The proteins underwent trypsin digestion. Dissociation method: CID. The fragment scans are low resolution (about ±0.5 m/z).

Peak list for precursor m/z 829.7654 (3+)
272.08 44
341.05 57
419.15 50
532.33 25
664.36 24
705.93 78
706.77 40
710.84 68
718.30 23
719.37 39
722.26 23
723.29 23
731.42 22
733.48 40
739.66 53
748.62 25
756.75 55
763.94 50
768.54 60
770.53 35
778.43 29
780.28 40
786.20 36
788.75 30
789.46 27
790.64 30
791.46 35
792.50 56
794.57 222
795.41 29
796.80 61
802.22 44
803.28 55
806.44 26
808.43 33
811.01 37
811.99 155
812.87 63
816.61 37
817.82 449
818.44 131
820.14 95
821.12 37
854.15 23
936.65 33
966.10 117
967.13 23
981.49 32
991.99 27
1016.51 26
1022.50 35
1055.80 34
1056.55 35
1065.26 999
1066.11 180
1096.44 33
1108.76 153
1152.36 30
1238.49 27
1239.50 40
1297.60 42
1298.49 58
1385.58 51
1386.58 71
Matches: {"[+42.0106]-AASSPTPGSGLGTILAAGDRDYLVR": 0.99}
Formula: C107H175N31O37
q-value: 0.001
Neutral mass: 2486.274 Da
Order taken from the database: A1-S3, P7-I14, L15-G18, D19-R25
Assignments:
- 936.65: y7
- 966.10: y19^2+
- 1016.51: y20^2+ +T
- 1065.26: y21^2+ +P
- 1108.76: y22^2+ +S
- 272.08: b3 +[+42.0106]-AAS
- 1239.50: b14
- 532.33: y4-H2O